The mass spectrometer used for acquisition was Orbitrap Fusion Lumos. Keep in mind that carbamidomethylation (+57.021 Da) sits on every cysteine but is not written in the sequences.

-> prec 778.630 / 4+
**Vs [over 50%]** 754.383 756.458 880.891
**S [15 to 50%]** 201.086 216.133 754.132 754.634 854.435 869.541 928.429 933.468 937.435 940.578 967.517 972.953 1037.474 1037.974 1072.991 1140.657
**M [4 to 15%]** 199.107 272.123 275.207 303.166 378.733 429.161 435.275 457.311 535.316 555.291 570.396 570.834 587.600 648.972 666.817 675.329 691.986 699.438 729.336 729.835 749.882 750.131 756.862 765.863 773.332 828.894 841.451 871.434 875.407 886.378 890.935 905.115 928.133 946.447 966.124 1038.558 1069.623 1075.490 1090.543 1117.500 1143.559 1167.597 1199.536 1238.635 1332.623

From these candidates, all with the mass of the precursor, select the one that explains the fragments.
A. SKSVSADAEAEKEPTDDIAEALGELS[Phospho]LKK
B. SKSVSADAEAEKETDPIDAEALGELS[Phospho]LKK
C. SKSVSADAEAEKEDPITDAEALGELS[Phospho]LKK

Best fit: A
Matches among the b and y ions: 25 for A, 22 for B and 22 for C.

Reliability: almost certain, 99%
Assignments:
b(2)-NH3 199.107
int(AE) 201.086
b(2) 216.133
int(AEA) 272.123
y(2) 275.207
b(3) 303.166
y(7)-H3PO4^2 378.733
int(PTDD) 429.161
y(8)-H3PO4^2 435.275
y(4)-H3PO4 457.311
y(10)-H3PO4^2 535.316
y(4) 555.291
y(5)-H3PO4 570.396
y(11)-H3PO4^2 570.834
b(17)^3 587.600
b(19)^3 648.972
b(13)^2 666.817
b(7) 675.329
b(20)^3 691.986
y(6)-H3PO4 699.438
b(8)-NH3 729.336
precursor-H3PO4^4 754.132
precursor-H3PO4^4 isotope 754.383
precursor-H3PO4^4 2nd isotope 754.634
y(7)-H3PO4 756.458
b(15)-H2O^2 756.862
b(15)^2 765.863
y(16)-H3PO4^2 841.451
y(7) 854.435
y(8)-H3PO4 869.541
b(9) 875.407
b(17)^2 880.891
b(10)-H2O 928.429
b(18)^2 937.435
y(9)-H3PO4 940.578
b(10) 946.447
y(27)^3 966.124
y(8) 967.517
b(19)^2 972.953
b(20)^2 1037.474
b(20)^2 isotope 1037.974
y(9) 1038.558
y(10)-H3PO4 1069.623
b(21)^2 1072.991
b(11) 1075.490
y(11)-H3PO4 1140.657
y(10) 1167.597
y(11) 1238.635
b(13) 1332.623